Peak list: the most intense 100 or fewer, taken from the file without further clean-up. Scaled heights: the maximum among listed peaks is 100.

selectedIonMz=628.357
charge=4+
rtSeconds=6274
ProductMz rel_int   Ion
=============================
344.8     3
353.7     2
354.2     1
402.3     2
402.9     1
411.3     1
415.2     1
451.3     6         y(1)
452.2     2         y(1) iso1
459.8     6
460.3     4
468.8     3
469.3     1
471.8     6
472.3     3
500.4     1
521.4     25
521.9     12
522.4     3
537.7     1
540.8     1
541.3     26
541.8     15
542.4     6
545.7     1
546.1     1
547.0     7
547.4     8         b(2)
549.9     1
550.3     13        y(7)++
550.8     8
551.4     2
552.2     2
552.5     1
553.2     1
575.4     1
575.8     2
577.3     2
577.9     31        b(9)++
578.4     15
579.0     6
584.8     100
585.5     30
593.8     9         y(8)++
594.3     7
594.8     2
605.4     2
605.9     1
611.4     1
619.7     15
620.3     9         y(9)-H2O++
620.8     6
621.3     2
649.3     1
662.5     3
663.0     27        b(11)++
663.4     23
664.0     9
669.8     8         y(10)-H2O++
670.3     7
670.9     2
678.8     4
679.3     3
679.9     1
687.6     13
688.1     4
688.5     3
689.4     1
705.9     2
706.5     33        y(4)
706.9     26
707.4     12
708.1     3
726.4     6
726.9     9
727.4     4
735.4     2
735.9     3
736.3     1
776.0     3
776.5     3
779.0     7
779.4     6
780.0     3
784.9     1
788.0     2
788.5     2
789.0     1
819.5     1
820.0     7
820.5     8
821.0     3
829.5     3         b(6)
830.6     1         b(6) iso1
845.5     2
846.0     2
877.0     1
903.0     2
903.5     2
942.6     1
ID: [+304.2071]-EIPGGALVLVASYDDPGTK[+304.2071]
Estimated confidence: 99%
Other possibilities: none
Modified residues: a TMTpro tag on the N-terminus and a TMTpro tag on K19
Formula: C101[13C]14H186N22[15N]4O35
Calculated mass: 2509.3925 Da
Cleavages seen: 7 of 18
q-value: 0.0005
Measured neutral mass: 2509.399 Da

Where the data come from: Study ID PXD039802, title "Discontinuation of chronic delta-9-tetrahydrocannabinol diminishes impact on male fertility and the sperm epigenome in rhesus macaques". This sample is of Macaca mulatta origin. Seminal fluid proteins digested on S-Trap micro with trypsin, labelled with TMTpro 18-plex in two plexes with pooled references; 2D reversed-phase fractionation (20 fractions), 140-min LC, Orbitrap Fusion SPS-MS3. Sample conditions: run type: fraction series; material: seminal fluid; mixed conditions: pre-THC, moderate THC, heavy THC and post-discontinuation samples plus pooled reference. The digestion used trypsin. The mass spectrometer used for acquisition was Orbitrap Fusion. Low-resolution MS/MS; allow 0.5 m/z on fragment masses.